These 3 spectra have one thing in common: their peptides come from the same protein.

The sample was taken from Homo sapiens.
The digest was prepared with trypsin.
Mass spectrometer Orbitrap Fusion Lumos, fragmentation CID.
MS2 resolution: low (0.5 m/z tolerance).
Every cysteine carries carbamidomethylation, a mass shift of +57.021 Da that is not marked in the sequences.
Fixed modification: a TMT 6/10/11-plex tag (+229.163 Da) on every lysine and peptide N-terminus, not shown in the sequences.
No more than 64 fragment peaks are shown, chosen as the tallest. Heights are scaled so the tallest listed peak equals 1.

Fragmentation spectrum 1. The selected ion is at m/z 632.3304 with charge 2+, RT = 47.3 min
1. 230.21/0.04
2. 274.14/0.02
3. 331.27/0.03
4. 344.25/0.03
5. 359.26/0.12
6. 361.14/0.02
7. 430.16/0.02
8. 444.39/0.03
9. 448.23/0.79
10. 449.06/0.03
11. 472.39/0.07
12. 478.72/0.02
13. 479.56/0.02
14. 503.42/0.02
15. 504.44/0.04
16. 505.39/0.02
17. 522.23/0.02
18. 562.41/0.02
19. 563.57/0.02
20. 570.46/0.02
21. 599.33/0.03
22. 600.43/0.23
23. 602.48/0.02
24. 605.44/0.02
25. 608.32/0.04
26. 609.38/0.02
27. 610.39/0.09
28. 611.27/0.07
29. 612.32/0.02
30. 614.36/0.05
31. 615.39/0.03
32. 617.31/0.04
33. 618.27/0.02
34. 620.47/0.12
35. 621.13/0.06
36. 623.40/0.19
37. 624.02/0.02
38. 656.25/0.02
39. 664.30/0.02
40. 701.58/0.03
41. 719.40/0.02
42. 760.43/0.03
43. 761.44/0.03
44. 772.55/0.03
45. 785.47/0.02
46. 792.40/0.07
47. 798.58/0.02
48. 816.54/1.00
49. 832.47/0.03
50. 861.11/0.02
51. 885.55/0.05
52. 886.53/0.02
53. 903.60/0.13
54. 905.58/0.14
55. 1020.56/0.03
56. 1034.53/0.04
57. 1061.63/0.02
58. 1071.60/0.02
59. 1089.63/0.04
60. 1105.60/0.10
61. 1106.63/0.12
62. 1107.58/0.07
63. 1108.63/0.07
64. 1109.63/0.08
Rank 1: EIQTDSWR
Reliability: very high
Also possible: none
Peak assignments: 361.14 = y2 +WR | 448.23 = y3 +S | 664.30 = y5 +TD | 792.40 = y6 +Q | 905.58 = y7 +I | 359.26 = b1 +E | 472.39 = b2 +I | 600.43 = b3 +Q | 701.58 = b4 +T | 816.54 = b5 +D | 903.60 = b6 +S | 1089.63 = b7 +W | 344.25 = y2-NH3 | 885.55 = b6-H2O | 1071.60 = b7-H2O | 331.27 = a1 | 444.39 = a2 | 623.40 = precursor-H2O++ | 449.06 = y3 iso1

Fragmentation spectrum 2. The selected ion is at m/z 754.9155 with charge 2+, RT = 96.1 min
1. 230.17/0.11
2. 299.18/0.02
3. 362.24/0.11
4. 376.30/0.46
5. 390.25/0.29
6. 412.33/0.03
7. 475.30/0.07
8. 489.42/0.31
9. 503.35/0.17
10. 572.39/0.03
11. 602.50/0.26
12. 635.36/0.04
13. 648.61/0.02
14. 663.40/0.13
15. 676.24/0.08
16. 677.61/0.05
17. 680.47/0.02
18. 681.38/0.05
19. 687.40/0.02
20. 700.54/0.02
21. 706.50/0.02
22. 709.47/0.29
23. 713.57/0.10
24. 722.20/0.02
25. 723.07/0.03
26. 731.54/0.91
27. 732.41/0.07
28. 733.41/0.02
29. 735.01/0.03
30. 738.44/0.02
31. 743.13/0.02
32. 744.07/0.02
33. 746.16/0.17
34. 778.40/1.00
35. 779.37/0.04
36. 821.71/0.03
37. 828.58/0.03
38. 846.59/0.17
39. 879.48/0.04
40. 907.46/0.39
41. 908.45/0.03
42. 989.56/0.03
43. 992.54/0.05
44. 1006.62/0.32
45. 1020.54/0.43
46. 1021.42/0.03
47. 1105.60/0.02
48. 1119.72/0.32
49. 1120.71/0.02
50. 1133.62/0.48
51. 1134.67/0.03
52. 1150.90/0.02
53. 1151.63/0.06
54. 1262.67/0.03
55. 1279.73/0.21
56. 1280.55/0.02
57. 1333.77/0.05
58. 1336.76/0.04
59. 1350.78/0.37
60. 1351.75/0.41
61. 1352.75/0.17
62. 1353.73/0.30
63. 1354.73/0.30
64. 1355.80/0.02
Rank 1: CLCDEIIK
Reliability: very high
Also possible: none
Peak assignments: 376.30 = y1 +K | 489.42 = y2 +I | 602.50 = y3 +I | 731.54 = y4 +E | 846.59 = y5 +D | 1006.62 = y6 +C | 1119.72 = y7 +L | 390.25 = b1 +C | 503.35 = b2 +L | 663.40 = b3 +C | 778.40 = b4 +D | 907.46 = b5 +E | 1020.54 = b6 +I | 1133.62 = b7 +I | 713.57 = y4-H2O | 828.58 = y5-H2O | 989.56 = y6-NH3 | 362.24 = a1 | 475.30 = a2 | 635.36 = a3 | 879.48 = a5 | 992.54 = a6 | 1105.60 = a7 | 746.16 = precursor-H2O++ | 732.41 = y4 iso1 | 779.37 = b4 iso1 | 908.45 = b5 iso1 | 1021.42 = b6 iso1 | 1120.71 = y7 iso1 | 1134.67 = b7 iso1

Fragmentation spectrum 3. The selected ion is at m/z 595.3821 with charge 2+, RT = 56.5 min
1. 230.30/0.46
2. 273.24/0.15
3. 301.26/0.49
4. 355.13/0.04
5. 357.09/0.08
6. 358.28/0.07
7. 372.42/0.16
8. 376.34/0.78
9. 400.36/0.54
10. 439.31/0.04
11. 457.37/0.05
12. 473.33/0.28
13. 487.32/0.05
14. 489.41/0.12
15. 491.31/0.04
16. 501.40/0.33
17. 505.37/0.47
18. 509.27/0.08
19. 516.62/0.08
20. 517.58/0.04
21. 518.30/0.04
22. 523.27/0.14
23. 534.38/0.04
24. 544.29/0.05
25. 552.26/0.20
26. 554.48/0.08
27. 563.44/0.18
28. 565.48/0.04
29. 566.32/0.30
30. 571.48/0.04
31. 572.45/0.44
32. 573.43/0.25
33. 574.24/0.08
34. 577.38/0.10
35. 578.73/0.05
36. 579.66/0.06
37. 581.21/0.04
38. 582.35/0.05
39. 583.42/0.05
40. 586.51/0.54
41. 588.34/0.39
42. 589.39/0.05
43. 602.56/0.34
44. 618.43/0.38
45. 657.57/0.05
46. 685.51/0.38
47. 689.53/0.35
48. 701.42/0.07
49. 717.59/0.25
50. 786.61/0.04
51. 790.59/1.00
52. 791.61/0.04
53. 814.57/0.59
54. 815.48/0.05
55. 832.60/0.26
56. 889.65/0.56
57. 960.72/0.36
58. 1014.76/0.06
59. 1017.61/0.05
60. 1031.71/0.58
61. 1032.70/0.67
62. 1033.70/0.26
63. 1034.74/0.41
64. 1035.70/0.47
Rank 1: AVTAIEK
Reliability: very high
Also possible: none
Peak assignments: 376.34 = y1 +K | 505.37 = y2 +E | 618.43 = y3 +I | 689.53 = y4 +A | 790.59 = y5 +T | 889.65 = y6 +V | 301.26 = b1 +A | 400.36 = b2 +V | 501.40 = b3 +T | 572.45 = b4 +A | 685.51 = b5 +I | 814.57 = b6 +E | 487.32 = y2-H2O | 554.48 = b4-H2O | 273.24 = a1 | 372.42 = a2 | 473.33 = a3 | 657.57 = a5 | 786.61 = a6 | 586.51 = precursor-H2O++ | 791.61 = y5 iso1 | 815.48 = b6 iso1

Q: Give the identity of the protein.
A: Nesprin-2 (SYNE2, Q8WXH0).